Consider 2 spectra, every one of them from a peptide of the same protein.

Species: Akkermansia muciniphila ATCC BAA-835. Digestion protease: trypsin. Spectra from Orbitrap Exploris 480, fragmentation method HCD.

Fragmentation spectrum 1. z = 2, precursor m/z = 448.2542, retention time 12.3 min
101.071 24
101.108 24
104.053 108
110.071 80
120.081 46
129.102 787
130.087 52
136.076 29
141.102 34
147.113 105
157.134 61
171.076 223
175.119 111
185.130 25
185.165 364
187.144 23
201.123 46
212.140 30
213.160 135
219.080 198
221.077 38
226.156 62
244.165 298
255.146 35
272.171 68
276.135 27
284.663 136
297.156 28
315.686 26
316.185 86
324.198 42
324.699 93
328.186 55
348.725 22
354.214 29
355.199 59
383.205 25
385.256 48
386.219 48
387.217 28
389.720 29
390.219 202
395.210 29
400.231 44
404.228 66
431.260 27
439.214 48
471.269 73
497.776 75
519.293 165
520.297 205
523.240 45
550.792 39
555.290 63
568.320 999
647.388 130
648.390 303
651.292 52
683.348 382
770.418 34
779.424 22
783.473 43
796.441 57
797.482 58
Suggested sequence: VLDPAQPR
ID confidence: 0.99
Ion assignments:
101.071 24 Imm-Q
101.108 24 unassigned
104.053 108 unassigned
110.071 80 unassigned
120.081 46 unassigned
129.102 787 unassigned
130.087 52 unassigned
136.076 29 unassigned
141.102 34 unassigned
147.113 105 unassigned
157.134 61 unassigned
171.076 223 unassigned
175.119 111 y1
185.130 25 unassigned
185.165 364 a2
187.144 23 unassigned
201.123 46 unassigned
212.140 30 unassigned
213.160 135 b2
219.080 198 unassigned
221.077 38 unassigned
226.156 62 unassigned
244.165 298 unassigned
255.146 35 y2-NH3
272.171 68 y2
276.135 27 unassigned
284.663 136 y5 2+
297.156 28 int PAQ
315.686 26 unassigned
316.185 86 unassigned
324.198 42 unassigned
324.699 93 unassigned
328.186 55 b3
348.725 22 unassigned
354.214 29 unassigned
355.199 59 unassigned
383.205 25 y3-NH3
385.256 48 unassigned
386.219 48 unassigned
387.217 28 unassigned
389.720 29 unassigned
390.219 202 unassigned
395.210 29 unassigned
400.231 44 y3
404.228 66 unassigned
431.260 27 unassigned
439.214 48 unassigned
471.269 73 y4
497.776 75 unassigned
519.293 165 unassigned
520.297 205 unassigned
523.240 45 unassigned
550.792 39 unassigned
555.290 63 unassigned
568.320 999 y5
647.388 130 unassigned
648.390 303 unassigned
651.292 52 unassigned
683.348 382 y6
770.418 34 unassigned
779.424 22 unassigned
783.473 43 unassigned
796.441 57 unassigned
797.482 58 unassigned

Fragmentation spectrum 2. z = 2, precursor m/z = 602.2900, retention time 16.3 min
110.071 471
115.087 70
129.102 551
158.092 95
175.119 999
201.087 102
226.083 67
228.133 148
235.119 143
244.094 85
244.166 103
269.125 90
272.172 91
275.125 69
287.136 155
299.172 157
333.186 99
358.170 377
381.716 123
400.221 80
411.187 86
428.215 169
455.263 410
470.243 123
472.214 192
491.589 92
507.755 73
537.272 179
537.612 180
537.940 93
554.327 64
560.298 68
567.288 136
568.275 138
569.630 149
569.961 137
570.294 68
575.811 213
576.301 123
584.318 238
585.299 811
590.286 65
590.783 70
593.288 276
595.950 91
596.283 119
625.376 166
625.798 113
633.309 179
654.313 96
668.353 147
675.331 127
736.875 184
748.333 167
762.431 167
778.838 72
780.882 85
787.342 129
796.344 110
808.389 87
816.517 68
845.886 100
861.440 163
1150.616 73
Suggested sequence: QDVLDYHASR
ID confidence: 0.99
Ion assignments:
110.071 471 Imm-H
115.087 70 unassigned
129.102 551 unassigned
158.092 95 y1-NH3
175.119 999 y1
201.087 102 unassigned
226.083 67 b2-H2O
228.133 148 unassigned
235.119 143 unassigned
244.094 85 b2
244.166 103 unassigned
269.125 90 unassigned
272.172 91 unassigned
275.125 69 unassigned
287.136 155 unassigned
299.172 157 unassigned
333.186 99 y3
358.170 377 unassigned
381.716 123 unassigned
400.221 80 unassigned
411.187 86 unassigned
428.215 169 unassigned
455.263 410 unassigned
470.243 123 y4
472.214 192 unassigned
491.589 92 unassigned
507.755 73 unassigned
537.272 179 unassigned
537.612 180 unassigned
537.940 93 unassigned
554.327 64 unassigned
560.298 68 unassigned
567.288 136 unassigned
568.275 138 unassigned
569.630 149 unassigned
569.961 137 unassigned
570.294 68 unassigned
575.811 213 unassigned
576.301 123 unassigned
584.318 238 unassigned
585.299 811 unassigned
590.286 65 unassigned
590.783 70 unassigned
593.288 276 precursor-H2O 2+
595.950 91 unassigned
596.283 119 unassigned
625.376 166 unassigned
625.798 113 unassigned
633.309 179 y5
654.313 96 unassigned
668.353 147 unassigned
675.331 127 unassigned
736.875 184 unassigned
748.333 167 y6
762.431 167 unassigned
778.838 72 unassigned
780.882 85 unassigned
787.342 129 unassigned
796.344 110 unassigned
808.389 87 unassigned
816.517 68 unassigned
845.886 100 unassigned
861.440 163 unassigned
1150.616 73 unassigned

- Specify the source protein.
  Peptidase M16 domain protein (Amuc_1312, B2URQ1).

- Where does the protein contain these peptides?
  QDVLDYHASR (175-184), VLDPAQPR (822-829).

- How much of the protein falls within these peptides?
  Of 840 residues, they cover 18 (2%).